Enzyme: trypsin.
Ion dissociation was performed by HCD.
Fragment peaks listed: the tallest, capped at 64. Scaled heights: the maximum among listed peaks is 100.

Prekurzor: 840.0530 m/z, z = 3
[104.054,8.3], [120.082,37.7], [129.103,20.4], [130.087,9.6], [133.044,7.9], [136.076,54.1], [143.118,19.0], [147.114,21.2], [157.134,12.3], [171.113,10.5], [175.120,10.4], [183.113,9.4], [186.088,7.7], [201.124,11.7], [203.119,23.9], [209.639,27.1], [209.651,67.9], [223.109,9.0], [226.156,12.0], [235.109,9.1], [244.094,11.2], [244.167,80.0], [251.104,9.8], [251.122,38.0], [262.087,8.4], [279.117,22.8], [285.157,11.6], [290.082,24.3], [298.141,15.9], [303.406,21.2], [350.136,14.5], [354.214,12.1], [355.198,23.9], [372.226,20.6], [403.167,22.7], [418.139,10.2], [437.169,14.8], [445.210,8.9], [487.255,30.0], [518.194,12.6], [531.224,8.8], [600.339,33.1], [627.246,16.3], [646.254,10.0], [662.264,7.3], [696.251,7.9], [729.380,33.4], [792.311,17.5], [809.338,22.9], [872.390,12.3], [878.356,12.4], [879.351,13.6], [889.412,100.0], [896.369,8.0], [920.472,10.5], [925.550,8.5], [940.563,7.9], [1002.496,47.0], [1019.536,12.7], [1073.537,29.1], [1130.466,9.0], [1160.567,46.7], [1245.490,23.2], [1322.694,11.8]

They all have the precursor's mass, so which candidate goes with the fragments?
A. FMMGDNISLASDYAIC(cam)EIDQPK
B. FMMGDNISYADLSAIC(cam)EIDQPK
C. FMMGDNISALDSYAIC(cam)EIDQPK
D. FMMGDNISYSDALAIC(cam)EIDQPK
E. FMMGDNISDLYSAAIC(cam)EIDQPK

Answer: B
A count of matched b and y ions gives 14 for A, 17 for B, 14 for C, 14 for D and 14 for E.

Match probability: 99%
Annotation: 104.054 (imm M); 120.082 (imm F); 129.103 (y1-H2O); 130.087 (y1-NH3); 133.044 (imm C(cam)); 136.076 (imm Y); 147.114 (y1); 183.113 (internal IS-H2O); 201.124 (internal IS); 223.109 (internal SY-CO); 226.156 (y2-H2O); 235.109 (internal YA); 244.094 (internal DQ); 244.167 (y2); 251.104 (internal SY); 251.122 (a2); 262.087 (internal C(cam)E-CO); 279.117 (b2); 290.082 (internal C(cam)E); 350.136 (internal YAD); 354.214 (y3-H2O); 355.198 (y3-NH3); 372.226 (y3); 403.167 (internal IC(cam)E); 418.139 (internal MGDN); 437.169 (internal SYAD); 445.210 (y7 2+); 487.255 (y4); 518.194 (internal C(cam)EID); 600.339 (y5); 696.251 (b6); 729.380 (y6); 792.311 (b7-NH3); 809.338 (b7); 872.390 (y7-NH3); 878.356 (b8-H2O); 889.412 (y7); 896.369 (b8); 1002.496 (y8); 1073.537 (y9); 1130.466 (b10); 1160.567 (y10); 1245.490 (b11)